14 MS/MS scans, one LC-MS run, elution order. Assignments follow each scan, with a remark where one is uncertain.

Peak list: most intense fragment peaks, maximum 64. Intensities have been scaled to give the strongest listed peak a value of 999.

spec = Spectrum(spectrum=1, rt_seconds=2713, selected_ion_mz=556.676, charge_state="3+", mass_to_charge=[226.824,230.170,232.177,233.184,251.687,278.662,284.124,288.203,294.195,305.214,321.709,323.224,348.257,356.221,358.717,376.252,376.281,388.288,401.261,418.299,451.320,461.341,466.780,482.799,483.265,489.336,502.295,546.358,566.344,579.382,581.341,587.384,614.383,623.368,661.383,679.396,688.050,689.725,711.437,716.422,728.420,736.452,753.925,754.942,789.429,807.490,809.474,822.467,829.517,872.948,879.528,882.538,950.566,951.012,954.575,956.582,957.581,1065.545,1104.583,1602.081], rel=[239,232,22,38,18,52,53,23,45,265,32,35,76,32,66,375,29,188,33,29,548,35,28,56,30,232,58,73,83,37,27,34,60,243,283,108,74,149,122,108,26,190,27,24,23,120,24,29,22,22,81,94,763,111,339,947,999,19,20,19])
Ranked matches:
- K(+304.21)PGEIQPYK(+304.21)	possible, 60%
Explained peaks: 451.32 y1 +K(+304.21); 614.38 y2 +Y; 711.44 y3 +P; 356.22 y3++; 587.38 b3 +K(+304.21)PG; 294.20 b3++; 716.42 b4 +E; 358.72 b4++; 829.52 b5 +I; 822.47 y4-NH3; 284.12 internal-PGE; 305.21 intact tag

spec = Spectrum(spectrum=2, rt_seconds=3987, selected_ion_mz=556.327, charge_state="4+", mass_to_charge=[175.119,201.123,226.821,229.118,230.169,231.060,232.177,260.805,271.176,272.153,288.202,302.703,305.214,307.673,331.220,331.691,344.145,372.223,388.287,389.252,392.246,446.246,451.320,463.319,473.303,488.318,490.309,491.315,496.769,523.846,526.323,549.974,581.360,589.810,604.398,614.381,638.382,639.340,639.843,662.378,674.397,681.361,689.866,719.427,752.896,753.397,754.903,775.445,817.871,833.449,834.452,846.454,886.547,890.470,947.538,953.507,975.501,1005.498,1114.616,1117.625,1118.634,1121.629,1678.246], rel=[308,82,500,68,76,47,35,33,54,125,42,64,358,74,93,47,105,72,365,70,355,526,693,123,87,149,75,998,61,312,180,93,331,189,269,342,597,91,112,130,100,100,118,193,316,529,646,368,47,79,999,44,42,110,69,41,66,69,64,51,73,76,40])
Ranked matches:
- (+304.21)-SVIDDINDK(+304.21)YK(+304.21)	confident, 99%
Explained peaks: 451.32 y1 +K(+304.21); 614.38 y2 +Y; 523.85 y3++ +K(+304.21); 581.36 y4++ +D; 638.38 y5++ +N; 392.25 b1 +(+304.21)-S; 491.32 b2 +V; 604.40 b3 +I; 719.43 b4 +D; 834.45 b5 +D; 947.54 b6 +I; 473.30 b2-H2O; 463.32 a2; 201.12 internal-ID-CO; 229.12 internal-ID; 231.06 internal-DD; 344.15 internal-IDD; 662.38 internal-NDK(+304.21); 305.21 intact tag

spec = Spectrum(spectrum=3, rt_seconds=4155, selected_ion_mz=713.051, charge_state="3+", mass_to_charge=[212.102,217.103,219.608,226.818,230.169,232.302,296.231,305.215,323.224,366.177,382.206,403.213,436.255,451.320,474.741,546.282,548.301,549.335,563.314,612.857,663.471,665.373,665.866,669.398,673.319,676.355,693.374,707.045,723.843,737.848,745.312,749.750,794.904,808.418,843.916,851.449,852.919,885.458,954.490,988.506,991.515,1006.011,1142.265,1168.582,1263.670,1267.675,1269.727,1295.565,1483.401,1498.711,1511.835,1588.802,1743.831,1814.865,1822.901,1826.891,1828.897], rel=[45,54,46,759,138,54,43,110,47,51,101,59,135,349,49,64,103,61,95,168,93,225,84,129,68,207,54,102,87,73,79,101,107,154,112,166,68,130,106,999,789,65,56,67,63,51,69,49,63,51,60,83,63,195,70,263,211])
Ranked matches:
- (+304.21)-MLSGDASAQASELVK(+304.21) plus a sodium ion in place of a proton (+21.982 Da), site not determined	unlikely, 35%
Explained peaks: 451.32 y1 +K(+304.21); 663.47 y3 +LV; 665.37 y10++; 1588.80 y13 +SGD; 794.90 y13++; 851.45 y14++ +L; 436.26 b1 +(+304.21)-M; 549.34 b2 +L; 808.42 b5 +SGD; 707.05 precursor-H2O+++; 305.22 intact tag

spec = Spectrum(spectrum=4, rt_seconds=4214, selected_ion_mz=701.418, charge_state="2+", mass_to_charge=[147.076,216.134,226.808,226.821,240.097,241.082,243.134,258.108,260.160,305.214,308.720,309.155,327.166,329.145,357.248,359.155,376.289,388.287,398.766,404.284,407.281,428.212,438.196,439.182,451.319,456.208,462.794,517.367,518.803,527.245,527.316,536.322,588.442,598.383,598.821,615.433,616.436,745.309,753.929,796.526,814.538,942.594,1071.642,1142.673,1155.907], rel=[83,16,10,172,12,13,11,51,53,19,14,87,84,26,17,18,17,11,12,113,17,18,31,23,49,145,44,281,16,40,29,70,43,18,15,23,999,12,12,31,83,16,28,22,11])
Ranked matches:
- (+304.21)-VLVPTQEAIQ	confident, 99%
Explained peaks: 147.08 y1 +Q; 260.16 y2 +I; 404.28 b1 +(+304.21)-V; 517.37 b2 +L; 616.44 b3 +V; 814.54 b5 +PT; 942.59 b6 +Q; 1071.64 b7 +E; 1142.67 b8 +A; 243.13 y2-NH3; 796.53 b5-H2O; 376.29 a1; 588.44 a3; 240.10 internal-QE-H2O; 258.11 internal-QE; 309.16 internal-PTQ-H2O; 327.17 internal-PTQ; 329.15 internal-QEA; 359.16 internal-TQE; 456.21 internal-PTQE; 527.25 internal-PTQEA; 305.21 intact tag

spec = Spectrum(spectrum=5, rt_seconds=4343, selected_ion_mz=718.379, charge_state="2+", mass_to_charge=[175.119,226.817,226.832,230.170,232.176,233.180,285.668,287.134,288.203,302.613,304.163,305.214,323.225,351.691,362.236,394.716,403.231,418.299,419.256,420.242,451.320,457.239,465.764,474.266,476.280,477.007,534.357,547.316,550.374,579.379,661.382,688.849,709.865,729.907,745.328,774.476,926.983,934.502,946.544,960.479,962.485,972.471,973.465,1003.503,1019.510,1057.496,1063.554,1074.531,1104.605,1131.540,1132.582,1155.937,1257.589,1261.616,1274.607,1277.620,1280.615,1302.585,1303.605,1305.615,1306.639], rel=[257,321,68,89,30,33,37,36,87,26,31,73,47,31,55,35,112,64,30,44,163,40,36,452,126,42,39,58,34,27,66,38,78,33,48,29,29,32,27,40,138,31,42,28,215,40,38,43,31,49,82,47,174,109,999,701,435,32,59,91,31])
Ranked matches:
- (+304.21)-GNFD(-18.01)LEGLER	possible, 60%
- (+304.21)-GNFDLE(-18.01)GLER	unlikely, 30%
Localization is not certain.
Explained peaks for the leading candidate: 175.12 y1 +R; 304.16 y2 +E; 474.27 y4 +GL; 960.48 y8; 1074.53 y9 +N; 362.24 b1 +(+304.21)-G; 476.28 b2 +N; 962.49 b6; 1019.51 b7 +G; 1132.58 b8 +L; 1261.62 b9 +E; 287.13 y2-NH3; 457.24 y4-NH3; 1057.50 y9-NH3; 1104.61 a8; 709.87 precursor-NH3++; 305.21 intact tag

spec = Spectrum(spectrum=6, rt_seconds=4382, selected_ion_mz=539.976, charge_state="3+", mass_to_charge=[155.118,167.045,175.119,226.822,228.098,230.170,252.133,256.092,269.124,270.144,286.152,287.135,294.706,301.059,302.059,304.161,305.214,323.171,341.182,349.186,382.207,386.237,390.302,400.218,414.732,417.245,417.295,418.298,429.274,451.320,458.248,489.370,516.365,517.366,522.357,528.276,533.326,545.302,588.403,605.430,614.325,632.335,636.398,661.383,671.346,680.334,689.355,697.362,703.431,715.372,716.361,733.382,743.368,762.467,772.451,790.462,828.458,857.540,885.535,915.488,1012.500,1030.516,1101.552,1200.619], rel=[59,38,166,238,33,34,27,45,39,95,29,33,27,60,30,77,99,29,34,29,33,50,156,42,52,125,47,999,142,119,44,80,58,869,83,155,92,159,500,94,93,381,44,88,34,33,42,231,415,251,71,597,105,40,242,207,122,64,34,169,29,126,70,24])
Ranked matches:
- (+304.21)-LVADSIT(-18.01)SQLER	possible, 60%
Explained peaks: 175.12 y1 +R; 304.16 y2 +E; 417.25 y3 +L; 545.30 y4 +Q; 632.34 y5 +S; 715.37 y6 +T(-18.01); 828.46 y7 +I; 414.73 y7++; 915.49 y8 +S; 458.25 y8++; 1030.52 y9 +D; 1101.55 y10 +A; 1200.62 y11 +V; 418.30 b1 +(+304.21)-L; 517.37 b2 +V; 588.40 b3 +A; 703.43 b4 +D; 790.46 b5 +S; 286.15 y2-H2O; 287.14 y2-NH3; 400.22 y3-NH3; 528.28 y4-NH3; 614.33 y5-H2O; 697.36 y6-H2O; 349.19 y6-H2O++; 1012.50 y9-H2O; 772.45 b5-H2O; 885.54 b6-H2O; 390.30 a1; 489.37 a2; 762.47 a5; 305.21 intact tag

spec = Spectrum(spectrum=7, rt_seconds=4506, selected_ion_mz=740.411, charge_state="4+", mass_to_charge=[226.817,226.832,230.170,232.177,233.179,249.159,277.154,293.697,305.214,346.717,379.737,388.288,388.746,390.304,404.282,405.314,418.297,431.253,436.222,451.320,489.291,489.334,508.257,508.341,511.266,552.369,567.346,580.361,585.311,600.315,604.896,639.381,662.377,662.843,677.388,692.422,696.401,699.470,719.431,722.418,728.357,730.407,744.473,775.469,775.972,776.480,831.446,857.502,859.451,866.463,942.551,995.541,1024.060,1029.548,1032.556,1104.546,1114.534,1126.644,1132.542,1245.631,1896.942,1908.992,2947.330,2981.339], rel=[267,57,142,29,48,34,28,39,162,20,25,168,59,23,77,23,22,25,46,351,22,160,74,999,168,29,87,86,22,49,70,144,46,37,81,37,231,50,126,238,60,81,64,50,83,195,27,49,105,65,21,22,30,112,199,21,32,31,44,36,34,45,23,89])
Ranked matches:
- (+304.21)-VYYEN(+0.98)GTLYINDK(+304.21)PVEK(+304.21)	probable, 90%
Explained peaks: 451.32 y1 +K(+304.21); 580.36 y2 +E; 776.48 y4 +PV; 388.75 y4++; 604.90 y5++ +K(+304.21); 719.43 y7++ +ND; 775.97 y8++ +I; 857.50 y9++ +Y; 404.28 b1 +(+304.21)-V; 567.35 b2 +Y; 730.41 b3 +Y; 859.45 b4 +E; 1132.54 b7 +N(+0.98)GT; 1245.63 b8 +L; 379.74 y4-H2O++; 1114.53 b7-H2O; 1104.55 a7; 662.38 internal-NDK(+304.21); 305.21 intact tag

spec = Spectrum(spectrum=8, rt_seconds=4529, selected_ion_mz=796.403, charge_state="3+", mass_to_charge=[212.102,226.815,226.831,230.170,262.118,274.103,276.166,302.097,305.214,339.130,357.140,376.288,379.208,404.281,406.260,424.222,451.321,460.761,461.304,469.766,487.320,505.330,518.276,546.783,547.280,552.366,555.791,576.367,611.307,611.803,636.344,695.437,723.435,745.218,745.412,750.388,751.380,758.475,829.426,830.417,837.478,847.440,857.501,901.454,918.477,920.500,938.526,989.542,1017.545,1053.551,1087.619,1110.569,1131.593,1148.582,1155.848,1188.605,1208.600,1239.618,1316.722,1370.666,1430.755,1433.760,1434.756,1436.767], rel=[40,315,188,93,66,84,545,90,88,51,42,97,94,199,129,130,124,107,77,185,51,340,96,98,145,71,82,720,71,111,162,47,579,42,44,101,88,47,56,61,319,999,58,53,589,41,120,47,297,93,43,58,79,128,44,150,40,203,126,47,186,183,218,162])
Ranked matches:
- (+304.21)-TVAFNTN(+0.98)GEMVAPNGSIGFR	confident, 99%
Explained peaks: 379.21 y3 +GFR; 636.34 y6 +GSI; 750.39 y7 +N; 847.44 y8 +P; 424.22 y8++; 918.48 y9 +A; 1017.55 y10 +V; 1148.58 y11 +M; 406.26 b1 +(+304.21)-T; 505.33 b2 +V; 576.37 b3 +A; 723.44 b4 +F; 837.48 b5 +N; 938.53 b6 +T; 1053.55 b7 +N(+0.98); 1110.57 b8 +G; 1239.62 b9 +E; 1370.67 b10 +M; 829.43 y8-H2O; 830.42 y8-NH3; 901.45 y9-NH3; 487.32 b2-H2O; 695.44 a4; 212.10 internal-PN; 262.12 internal-FN; 274.10 internal-TN(+0.98)G; 302.10 internal-N(+0.98)GE; 305.21 intact tag

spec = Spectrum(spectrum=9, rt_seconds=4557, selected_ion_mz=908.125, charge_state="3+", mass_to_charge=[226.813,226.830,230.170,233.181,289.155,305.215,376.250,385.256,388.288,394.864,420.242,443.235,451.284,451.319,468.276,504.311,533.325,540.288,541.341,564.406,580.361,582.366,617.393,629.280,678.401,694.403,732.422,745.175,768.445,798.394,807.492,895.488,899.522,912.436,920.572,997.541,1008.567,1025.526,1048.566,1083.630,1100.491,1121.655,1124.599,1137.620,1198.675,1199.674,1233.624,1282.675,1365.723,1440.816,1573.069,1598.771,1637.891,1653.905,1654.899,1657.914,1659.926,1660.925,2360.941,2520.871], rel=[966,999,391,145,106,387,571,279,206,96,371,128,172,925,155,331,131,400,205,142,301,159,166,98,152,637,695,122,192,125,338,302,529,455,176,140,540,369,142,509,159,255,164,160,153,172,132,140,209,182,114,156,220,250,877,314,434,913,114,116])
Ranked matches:
- (+304.21)-YNTN(+0.98)GGIVTGDGMGMALSHGVPLR	likely, 80%
- (+304.21)-YN(+0.98)TNGGIVTGDGMGMALSHGVPLR	unlikely, 10%
Localization is not certain.
Explained peaks for the leading candidate: 385.26 y3 +PLR; 541.34 y5 +GV; 678.40 y6 +H; 1137.62 y11; 1598.77 y16; 468.28 b1 +(+304.21)-Y; 798.39 b4 +NTN(+0.98); 912.44 b6 +GG; 1025.53 b7 +I; 1124.60 b8 +V; 1282.68 b10 +TG; 305.22 intact tag

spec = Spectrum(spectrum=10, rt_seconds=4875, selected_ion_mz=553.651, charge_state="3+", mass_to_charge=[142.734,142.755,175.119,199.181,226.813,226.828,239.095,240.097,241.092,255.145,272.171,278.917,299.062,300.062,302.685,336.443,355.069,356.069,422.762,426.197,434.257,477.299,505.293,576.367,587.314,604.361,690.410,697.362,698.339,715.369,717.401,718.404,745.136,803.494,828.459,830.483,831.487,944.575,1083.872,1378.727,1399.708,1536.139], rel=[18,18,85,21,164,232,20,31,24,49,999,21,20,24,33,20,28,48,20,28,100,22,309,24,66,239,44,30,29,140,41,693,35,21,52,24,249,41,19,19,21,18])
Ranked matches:
- (+304.21)-EAVNLIQSLDPR	confident, 99%
Explained peaks: 175.12 y1 +R; 272.17 y2 +P; 587.31 y5 +SLD; 715.37 y6 +Q; 828.46 y7 +I; 434.26 b1 +(+304.21)-E; 505.29 b2 +A; 604.36 b3 +V; 718.40 b4 +N; 831.49 b5 +L; 944.58 b6 +I; 255.15 y2-NH3; 697.36 y6-H2O; 698.34 y6-NH3; 477.30 a2; 576.37 a3; 690.41 a4; 803.49 a5

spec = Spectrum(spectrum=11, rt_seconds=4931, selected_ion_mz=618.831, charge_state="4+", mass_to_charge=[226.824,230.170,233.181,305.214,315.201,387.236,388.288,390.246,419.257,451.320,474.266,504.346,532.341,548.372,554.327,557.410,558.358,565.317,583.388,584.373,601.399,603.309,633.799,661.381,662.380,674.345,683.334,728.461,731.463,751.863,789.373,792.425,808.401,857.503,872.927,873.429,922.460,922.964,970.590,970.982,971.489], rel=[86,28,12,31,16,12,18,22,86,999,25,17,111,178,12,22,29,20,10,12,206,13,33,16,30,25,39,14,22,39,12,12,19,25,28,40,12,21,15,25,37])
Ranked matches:
- (+304.21)-NIPVELHVLLNDDAETPTR and a sodium ion in place of a proton (+21.982 Da), position not fixed by the fragments	probable, 90%
Explained peaks: 474.27 y4; 603.31 y5 +E; 674.35 y6 +A; 789.37 y7 +D; 633.80 y11++; 683.33 y12++ +V; 751.86 y13++ +H; 808.40 y14++ +L; 872.93 y15++ +E; 922.46 y16++ +V; 970.98 y17++ +P; 419.26 b1 +(+304.21)-N; 532.34 b2 +I; 728.46 b4 +PV; 857.50 b5 +E; 970.59 b6 +L; 554.33 b7++ +H; 504.35 a2; 601.40 a3; 305.21 intact tag; 873.43 y15++ 13C; 922.96 y16++ 13C; 971.49 y17++ 13C

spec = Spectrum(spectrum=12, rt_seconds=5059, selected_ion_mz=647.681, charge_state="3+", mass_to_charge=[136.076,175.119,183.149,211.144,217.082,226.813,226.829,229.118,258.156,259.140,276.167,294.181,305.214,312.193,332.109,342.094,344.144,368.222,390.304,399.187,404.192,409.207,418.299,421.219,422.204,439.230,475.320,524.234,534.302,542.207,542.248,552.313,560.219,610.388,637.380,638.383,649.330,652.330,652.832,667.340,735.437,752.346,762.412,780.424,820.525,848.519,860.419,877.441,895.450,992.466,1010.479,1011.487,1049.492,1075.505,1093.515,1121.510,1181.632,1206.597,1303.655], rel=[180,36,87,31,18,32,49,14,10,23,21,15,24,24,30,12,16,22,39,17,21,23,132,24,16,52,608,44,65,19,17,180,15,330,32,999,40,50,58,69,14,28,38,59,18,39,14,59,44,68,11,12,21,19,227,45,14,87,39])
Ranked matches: no reliable match

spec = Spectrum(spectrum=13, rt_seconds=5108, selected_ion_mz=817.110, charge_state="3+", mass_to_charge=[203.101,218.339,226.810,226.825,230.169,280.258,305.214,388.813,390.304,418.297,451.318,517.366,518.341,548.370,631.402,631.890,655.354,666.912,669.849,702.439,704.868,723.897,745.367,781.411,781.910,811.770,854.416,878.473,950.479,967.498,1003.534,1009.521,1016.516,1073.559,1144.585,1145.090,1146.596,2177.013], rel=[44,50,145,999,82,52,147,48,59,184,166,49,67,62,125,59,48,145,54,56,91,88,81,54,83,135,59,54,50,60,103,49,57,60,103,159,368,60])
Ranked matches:
- (+304.21)-IVNAADDAAGLAISENFK(+304.21) with a sodium ion in place of a proton (+21.982 Da) (unlocalised)	possible, 40%
Explained peaks: 451.32 y1 +K(+304.21); 950.48 y5; 723.90 y11++; 781.41 y12++ +D; 1016.52 y17++; 418.30 b1 +(+304.21)-I; 517.37 b2 +V; 631.40 b3 +N; 702.44 b4 +A; 1003.53 b7 +ADD; 390.30 a1; 305.21 intact tag; 781.91 y12++ 13C

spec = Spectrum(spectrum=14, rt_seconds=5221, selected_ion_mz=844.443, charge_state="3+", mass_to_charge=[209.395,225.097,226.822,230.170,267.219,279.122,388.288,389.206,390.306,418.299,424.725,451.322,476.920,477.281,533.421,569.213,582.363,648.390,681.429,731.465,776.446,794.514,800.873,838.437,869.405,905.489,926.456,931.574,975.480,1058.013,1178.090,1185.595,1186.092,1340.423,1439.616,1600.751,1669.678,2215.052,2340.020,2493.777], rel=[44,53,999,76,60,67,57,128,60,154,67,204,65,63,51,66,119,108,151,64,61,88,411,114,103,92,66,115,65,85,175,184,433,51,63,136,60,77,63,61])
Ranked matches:
- (+304.21)-ITEQEAQEMVDHLVMK(+304.21) plus a sodium ion in place of a proton (+21.982 Da), site not determined	probable, 90%
Explained peaks: 451.32 y1 +K(+304.21); 582.36 y2 +M; 681.43 y3 +V; 794.51 y4 +L; 931.57 y5 +H; 418.30 b1 +(+304.21)-I; 648.39 b3 +TE; 776.45 b4 +Q; 905.49 b5 +E; 1600.75 b11; 869.41 b12++ +H; 975.48 b14++ +LV; 390.31 a1; 838.44 precursor-H2O+++

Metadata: Digested with trypsin. The measurements were made on Orbitrap Fusion Lumos.